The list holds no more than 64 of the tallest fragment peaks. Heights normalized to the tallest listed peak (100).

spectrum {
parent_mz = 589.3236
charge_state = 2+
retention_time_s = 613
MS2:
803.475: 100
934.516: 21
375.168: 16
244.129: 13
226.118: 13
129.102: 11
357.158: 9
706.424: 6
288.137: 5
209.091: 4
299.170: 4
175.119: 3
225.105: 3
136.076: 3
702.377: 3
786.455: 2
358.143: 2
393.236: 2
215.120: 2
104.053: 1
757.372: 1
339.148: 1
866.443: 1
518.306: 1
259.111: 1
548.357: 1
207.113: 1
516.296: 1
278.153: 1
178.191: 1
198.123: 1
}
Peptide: DKMPGTFLLR
Confidence in the match: very strong, 99%
Other contenders: -
Formula: C53H88N14O14S
Theoretical neutral mass: 1176.6325 Da
Explained intensity: 81%
Ion assignments:
| m/z | ion |
|---|---|
| 175.12 | y(1)+ |
| 548.36 | y(4)+ |
| 706.42 | y(6)+ |
| 803.48 | y(7)+ |
| 934.52 | y(8)+ |
| 244.13 | b(2)+ |
| 375.17 | b(3)+ |
| 786.46 | y(7)-NH3+ |
| 393.24 | y(7)-H2O++ |
| 226.12 | b(2)-H2O+ |
| 357.16 | b(3)-H2O+ |
| 358.14 | b(3)-NH3+ |
| 104.05 | imm(M) |

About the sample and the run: Proteins were cut into peptides with trypsin. Recorded on Orbitrap Fusion Lumos.